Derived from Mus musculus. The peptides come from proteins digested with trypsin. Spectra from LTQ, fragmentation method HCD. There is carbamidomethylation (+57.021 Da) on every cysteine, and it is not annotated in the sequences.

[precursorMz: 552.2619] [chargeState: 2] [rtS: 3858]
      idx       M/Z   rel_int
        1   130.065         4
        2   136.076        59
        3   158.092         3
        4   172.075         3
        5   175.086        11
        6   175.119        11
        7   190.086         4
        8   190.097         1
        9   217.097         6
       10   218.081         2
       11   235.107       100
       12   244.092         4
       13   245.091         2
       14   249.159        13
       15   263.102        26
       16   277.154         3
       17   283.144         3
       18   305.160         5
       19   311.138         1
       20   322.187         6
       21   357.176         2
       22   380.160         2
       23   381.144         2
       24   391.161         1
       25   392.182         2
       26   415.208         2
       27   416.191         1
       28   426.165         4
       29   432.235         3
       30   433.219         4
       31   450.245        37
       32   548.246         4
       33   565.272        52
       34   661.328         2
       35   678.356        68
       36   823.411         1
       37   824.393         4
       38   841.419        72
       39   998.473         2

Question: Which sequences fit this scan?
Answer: DFYLDQFR
Conf.: high

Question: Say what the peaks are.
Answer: imm. Y at 136.076, y1-17 at 158.092, y1 at 175.119, a2 at 235.107, int(DQ) at 244.092, b2-18 at 245.091, int(YL-28) at 249.159, b2 at 263.102, int(YL) at 277.154, int(FY-28) at 283.144, y2-17 at 305.160, int(FY) at 311.138, y2 at 322.187, int(LDQ) at 357.176, int(DQF) at 391.161, int(YLD) at 392.182, b3 at 426.165, y3-18 at 432.235, y3-17 at 433.219, y3 at 450.245, y4-17 at 548.246, y4 at 565.272, y5-17 at 661.328, y5 at 678.356, y6-18 at 823.411, y6-17 at 824.393, y6 at 841.419

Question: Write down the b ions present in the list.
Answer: b2 and b3.

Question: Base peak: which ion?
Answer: The ion a2 gives the peak at m/z 235.107; it corresponds to the first 2 residues (DF), charge 1+, minus CO.

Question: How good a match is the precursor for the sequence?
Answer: theoretical_mz=552.2615; error=+0.8 ppm.

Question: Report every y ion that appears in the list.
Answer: y1, y2, y3, y4, y5 and y6.